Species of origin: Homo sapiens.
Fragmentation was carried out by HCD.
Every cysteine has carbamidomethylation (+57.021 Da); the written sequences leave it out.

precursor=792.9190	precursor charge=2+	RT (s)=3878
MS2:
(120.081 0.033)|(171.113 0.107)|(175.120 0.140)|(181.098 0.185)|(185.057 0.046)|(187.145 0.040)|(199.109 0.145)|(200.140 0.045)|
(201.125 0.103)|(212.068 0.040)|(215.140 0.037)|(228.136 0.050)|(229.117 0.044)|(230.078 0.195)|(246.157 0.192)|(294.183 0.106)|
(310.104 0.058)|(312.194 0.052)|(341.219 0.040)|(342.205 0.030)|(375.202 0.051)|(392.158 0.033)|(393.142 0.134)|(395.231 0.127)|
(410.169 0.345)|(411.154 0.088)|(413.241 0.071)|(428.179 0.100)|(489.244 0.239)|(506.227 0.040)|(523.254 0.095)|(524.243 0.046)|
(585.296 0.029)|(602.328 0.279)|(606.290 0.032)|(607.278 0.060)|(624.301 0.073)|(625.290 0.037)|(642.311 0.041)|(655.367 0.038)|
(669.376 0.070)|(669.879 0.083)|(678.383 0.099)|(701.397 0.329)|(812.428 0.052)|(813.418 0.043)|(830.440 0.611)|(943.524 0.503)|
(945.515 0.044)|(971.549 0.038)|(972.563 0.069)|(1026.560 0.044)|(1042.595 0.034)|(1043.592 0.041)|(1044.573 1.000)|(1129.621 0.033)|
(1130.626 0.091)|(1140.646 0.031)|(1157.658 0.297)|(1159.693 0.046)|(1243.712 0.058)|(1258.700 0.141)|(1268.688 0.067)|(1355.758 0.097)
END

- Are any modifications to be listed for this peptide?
  No modifications to list.

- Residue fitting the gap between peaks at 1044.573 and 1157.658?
  The observed gap, 113.085, agrees with the residue mass of leucine or isoleucine (L/I), 113.084.

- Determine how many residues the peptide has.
  Residues: 14.

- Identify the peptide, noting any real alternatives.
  {"DNPTLTLEVLNEAR": "very high"}

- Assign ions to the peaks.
  internal PT-CO = 171.113 | y1 = 175.120 | internal PT-H2O = 181.098 | internal TL-CO = 187.145 | internal PT = 199.109 | internal LN-CO = 200.140 | internal EV-CO = 201.125 | b2-H2O = 212.068 | internal TL = 215.140 | internal LN = 228.136 | internal EV = 229.117 | b2 = 230.078 | y2 = 246.157 | internal PTL-H2O = 294.183 | b3-NH3 = 310.104 | internal PTL = 312.194 | internal LEV = 342.205 | y3 = 375.202 | b4-H2O = 410.169 | b4-NH3 = 411.154 | internal PTLT = 413.241 | b4 = 428.179 | y4 = 489.244 | b5-H2O = 523.254 | y5-NH3 = 585.296 | y5 = 602.328 | b6-H2O = 624.301 | b6-NH3 = 625.290 | b6 = 642.311 | internal PTLTLE = 655.367 | y12-H2O^2 = 669.376 | y12-H2O^2+i = 669.879 | y12^2 = 678.383 | y6 = 701.397 | y7-H2O = 812.428 | y7-NH3 = 813.418 | y7 = 830.440 | y8 = 943.524 | y9-H2O = 1026.560 | y9 = 1044.573 | y10 = 1157.658 | y11 = 1258.700 | y12 = 1355.758

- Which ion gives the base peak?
  The signal at m/z 1044.573 is annotated y9: the last 9 residues (TLEVLNEAR), charge 1+.

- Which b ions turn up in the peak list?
  b2, b4 and b6.